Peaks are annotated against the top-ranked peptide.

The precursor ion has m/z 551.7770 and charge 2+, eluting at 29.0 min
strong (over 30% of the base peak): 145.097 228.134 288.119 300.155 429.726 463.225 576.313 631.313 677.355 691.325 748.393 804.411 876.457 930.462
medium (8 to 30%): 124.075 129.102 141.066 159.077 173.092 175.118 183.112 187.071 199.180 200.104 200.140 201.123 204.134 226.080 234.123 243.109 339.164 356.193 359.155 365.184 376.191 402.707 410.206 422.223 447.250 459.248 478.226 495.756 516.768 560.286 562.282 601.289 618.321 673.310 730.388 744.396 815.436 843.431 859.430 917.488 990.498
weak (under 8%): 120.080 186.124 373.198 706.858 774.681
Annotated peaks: 175.118 y1, 631.313 y5, 744.396 y6, 815.436 y7, 930.462 y8, 173.092 b2, 288.119 b3, 359.155 b4, 145.097 a2, 300.155 DAL internal
What it could be:
#1 TADALAEQQR | 0.99
Modifications: none; Elemental formula: C44H75N15O18; Precursor mass error: -1.8 ppm; Share of listed intensity explained: 23%; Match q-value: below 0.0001

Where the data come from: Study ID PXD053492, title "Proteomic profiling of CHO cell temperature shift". The sample was taken from Cricetulus griseus. Experimental condition: strain: CHO-K1 (monoclonal antibody producing); material: cells; medium: SFM-II; treatment: 37 °C (no shift). Proteins were subjected to digestion with trypsin. The peptide ions were fragmented by HCD; the mass spectrometer was Orbitrap Eclipse.